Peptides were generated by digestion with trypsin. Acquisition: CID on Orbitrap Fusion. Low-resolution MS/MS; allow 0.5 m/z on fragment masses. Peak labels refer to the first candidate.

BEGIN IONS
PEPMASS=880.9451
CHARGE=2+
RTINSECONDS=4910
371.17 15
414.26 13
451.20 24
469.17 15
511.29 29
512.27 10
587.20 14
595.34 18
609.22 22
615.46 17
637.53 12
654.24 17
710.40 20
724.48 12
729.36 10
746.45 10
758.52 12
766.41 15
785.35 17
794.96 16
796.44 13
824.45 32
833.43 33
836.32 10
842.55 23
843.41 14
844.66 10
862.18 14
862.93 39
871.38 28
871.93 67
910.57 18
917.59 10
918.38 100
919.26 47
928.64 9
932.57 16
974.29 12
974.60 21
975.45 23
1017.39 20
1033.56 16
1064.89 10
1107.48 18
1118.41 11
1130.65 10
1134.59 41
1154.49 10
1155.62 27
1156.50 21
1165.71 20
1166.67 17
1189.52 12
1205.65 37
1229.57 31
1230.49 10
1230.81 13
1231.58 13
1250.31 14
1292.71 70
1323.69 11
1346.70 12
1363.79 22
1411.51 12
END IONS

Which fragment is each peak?
451.20 b6-H2O, 469.17 b6, 609.22 b8-H2O, 710.40 b9-H2O, 729.36 y6-NH3, 746.45 y6, 766.41 y15 2+, 794.96 y16 2+, 833.43 y7, 871.93 precursor-H2O 2+, 910.57 b11-H2O, 932.57 y8, 1033.56 y9, 1130.65 b13, 1134.59 y10, 1205.65 y11, 1231.58 a14, 1292.71 y12, 1346.70 y13-NH3, 1363.79 y13

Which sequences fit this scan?
ATGPAASATTVSDELLEK 99%

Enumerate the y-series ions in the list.
y6, y7, y8, y9, y10, y11, y12, y13, y15 and y16.

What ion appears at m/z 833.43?
m/z 833.43, ion y7, the last 7 residues (SDELLEK), charge 1+.

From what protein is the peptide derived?
Enoyl reductase (ER) domain-containing protein (AB1Y20_014474, A0AB34IGV4), residues 24 to 41 (other genes whose proteins hold it: 1).